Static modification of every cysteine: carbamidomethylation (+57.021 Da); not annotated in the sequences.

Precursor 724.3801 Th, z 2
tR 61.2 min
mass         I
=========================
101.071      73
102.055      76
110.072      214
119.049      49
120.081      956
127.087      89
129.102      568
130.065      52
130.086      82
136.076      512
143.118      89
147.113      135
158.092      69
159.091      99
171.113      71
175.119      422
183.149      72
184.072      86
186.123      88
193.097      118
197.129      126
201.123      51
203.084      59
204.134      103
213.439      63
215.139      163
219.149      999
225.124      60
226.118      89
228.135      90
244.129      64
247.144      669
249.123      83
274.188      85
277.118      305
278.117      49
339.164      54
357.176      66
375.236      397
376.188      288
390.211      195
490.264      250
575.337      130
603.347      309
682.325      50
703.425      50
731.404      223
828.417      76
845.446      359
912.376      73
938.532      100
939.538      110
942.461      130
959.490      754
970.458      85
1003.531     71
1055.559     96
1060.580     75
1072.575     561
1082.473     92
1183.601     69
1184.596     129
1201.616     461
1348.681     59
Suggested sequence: VFELNNQLDTVR, probability 0.99
Mods: none
Precursor mass error: -0.7 ppm
Share of listed intensity explained: 66%
Bond coverage: 11 of 11
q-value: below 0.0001
Protein match: 26S proteasome regulatory subunit RPN3 (DPMN_078434, A0A9D4BQ80)
Position in protein: 210-221
Protein's organism: Dreissena polymorpha
Measured neutral mass: 1446.746 Da
Ion assignments:
ion	m/z
a2	219.15
imm F	120.08
y8	959.49
b2	247.14
y9	1072.58
y10	1201.62
y1	175.12
y3	375.24
y7	845.45
y5	603.35
int(FE)	277.12
b3	376.19
y4	490.26
y6	731.40
y8-NH3	942.46
y10-NH3	1184.60
int(LN)	228.14
y2	274.19
int(FE-CO)	249.12
imm E	102.06
y7-NH3	828.42
imm Q	101.07
y10-H2O	1183.60
y1-NH3	158.09
int(ELN)	357.18
y11	1348.68
int(ELN-H2O)	339.16
int(TV)	201.12

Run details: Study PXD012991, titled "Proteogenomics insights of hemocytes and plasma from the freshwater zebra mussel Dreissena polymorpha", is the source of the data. The sample was taken from Dreissena polymorpha. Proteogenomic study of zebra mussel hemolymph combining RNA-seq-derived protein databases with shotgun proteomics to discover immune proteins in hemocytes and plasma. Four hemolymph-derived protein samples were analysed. Enzymatic digestion was performed using trypsin. Run on Q Exactive.